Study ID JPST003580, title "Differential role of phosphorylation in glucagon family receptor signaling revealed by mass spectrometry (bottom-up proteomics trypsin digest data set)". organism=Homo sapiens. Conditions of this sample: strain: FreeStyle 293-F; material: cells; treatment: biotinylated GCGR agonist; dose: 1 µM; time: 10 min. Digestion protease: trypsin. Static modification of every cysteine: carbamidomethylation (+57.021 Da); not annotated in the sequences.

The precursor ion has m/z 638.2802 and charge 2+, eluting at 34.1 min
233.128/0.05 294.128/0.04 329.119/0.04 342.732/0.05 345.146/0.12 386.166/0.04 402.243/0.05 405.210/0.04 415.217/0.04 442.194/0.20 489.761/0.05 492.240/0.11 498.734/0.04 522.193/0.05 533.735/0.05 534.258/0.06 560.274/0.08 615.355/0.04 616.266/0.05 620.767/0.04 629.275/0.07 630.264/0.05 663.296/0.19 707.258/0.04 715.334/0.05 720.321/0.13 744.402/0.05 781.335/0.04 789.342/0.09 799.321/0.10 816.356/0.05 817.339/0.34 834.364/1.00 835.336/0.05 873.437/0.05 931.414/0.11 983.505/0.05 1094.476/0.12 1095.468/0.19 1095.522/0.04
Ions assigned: 345.146 y2, 442.194 y3, 405.210 b3, 534.258 b4, 663.296 b5, 720.321 b6, 834.364 b7, 931.414 b8, 1094.476 b9, 816.356 b7-H2O, 817.339 b7-NH3, 629.275 parent-H2O 2+
Rank 1: KFEEEGNPYY, very strong
PTMs: none | Chemical formula: C59H78N12O20 | Share of listed intensity explained: 60% | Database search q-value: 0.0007 | Species: Homo sapiens | Precursor neutral mass: 1274.546 Da | Stretches of unproven order: K1-E3